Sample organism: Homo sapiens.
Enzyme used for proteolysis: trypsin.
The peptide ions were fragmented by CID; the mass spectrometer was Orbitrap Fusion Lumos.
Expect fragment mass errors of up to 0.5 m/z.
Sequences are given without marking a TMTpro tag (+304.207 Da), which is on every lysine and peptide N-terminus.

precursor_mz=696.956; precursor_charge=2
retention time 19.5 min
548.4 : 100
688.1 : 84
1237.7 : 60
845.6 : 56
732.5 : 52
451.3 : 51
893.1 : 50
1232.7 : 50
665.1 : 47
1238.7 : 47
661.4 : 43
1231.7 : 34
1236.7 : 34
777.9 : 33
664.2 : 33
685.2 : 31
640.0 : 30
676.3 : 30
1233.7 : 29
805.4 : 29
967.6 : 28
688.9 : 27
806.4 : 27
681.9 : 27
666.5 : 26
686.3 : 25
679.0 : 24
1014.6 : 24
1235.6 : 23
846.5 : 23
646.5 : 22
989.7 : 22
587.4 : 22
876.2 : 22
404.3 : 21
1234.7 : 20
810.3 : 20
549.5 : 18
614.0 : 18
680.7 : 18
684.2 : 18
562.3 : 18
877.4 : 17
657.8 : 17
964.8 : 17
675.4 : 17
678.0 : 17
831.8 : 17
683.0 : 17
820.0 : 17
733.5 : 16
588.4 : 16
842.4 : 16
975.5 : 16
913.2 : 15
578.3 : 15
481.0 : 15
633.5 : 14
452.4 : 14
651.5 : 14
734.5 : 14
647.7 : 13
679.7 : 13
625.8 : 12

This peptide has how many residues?
8 amino acid residues.

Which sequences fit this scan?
{"VSAVALPK": "95%"}

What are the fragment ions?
{"b1": 404.3, "y1": 451.3, "y1 M+1": 452.4, "y2": 548.4, "y2 M+1": 549.5, "b3": 562.3, "a4": 633.5, "y3 or b4": 661.4, "p-H2O²⁺": 688.1, "y4": 732.5, "y4 M+1": 733.5, "b6": 845.6, "b6 M+1": 846.5, "y7": 989.7}